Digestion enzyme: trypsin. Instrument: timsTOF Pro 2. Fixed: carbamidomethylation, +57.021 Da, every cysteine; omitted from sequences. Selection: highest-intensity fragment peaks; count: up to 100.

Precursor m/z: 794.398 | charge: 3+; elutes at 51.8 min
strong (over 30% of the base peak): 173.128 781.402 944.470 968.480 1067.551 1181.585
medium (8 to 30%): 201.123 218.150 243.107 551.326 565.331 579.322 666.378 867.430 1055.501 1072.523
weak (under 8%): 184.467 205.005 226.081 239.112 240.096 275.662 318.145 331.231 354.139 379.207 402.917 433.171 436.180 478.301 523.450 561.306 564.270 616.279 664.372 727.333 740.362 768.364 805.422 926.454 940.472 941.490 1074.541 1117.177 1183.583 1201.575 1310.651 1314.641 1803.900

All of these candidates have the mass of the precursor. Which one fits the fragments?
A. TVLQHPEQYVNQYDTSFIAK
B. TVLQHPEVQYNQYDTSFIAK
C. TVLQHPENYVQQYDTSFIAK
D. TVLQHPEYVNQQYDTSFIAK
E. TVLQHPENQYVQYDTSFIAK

Option: D; peptide: TVLQHPEYVNQQYDTSFIAK.

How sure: 99%
Annotation: {"218.150": "y_2", "331.231": "y_3", "478.301": "y_4", "565.331": "y_5", "666.378": "y_6", "781.402": "y_7", "944.470": "y_8", "1072.523": "y_9", "1314.641": "y_11", "201.123": "b_2", "579.322": "b_5", "805.422": "b_7", "968.480": "b_8", "1067.551": "b_9", "1181.585": "b_10", "926.454": "y_8-H2O", "1055.501": "y_9-NH3", "561.306": "b_5-H2O", "173.128": "a_2", "551.326": "a_5", "243.107": "int. NQ", "379.207": "int. LQH"}